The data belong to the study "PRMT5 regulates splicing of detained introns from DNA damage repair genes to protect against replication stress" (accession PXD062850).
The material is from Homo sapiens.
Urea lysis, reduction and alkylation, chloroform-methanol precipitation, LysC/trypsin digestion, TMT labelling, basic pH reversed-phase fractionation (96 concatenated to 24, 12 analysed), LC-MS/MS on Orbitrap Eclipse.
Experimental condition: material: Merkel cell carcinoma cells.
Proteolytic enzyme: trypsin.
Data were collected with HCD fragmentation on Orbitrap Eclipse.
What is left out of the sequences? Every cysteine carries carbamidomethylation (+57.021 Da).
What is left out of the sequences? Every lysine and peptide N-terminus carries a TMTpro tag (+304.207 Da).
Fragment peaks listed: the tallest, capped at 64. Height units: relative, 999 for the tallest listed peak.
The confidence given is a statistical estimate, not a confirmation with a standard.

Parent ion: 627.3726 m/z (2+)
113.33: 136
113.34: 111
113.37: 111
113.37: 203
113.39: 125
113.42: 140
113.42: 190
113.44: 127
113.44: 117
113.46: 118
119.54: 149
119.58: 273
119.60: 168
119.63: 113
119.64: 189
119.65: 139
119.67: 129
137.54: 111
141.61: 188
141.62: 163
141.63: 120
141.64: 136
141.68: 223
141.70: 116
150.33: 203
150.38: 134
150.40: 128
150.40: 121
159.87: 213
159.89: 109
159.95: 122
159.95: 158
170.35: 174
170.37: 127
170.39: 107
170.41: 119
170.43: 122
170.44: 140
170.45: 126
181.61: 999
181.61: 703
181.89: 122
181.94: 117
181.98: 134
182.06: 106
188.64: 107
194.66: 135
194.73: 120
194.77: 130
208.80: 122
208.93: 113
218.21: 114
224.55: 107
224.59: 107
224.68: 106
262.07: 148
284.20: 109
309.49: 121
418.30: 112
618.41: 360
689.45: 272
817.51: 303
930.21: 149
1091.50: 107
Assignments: 618.41: b3, 817.51: b5, 689.45: b4, 418.30: b1
ID: LSLAQLSAF - 90%
Mods: only the fixed ones | Calculated monoisotopic mass: 1252.7352 Da | Explained intensity: 10% | Protein match: Leukocyte receptor cluster member 8 (LENG8, Q96PV6)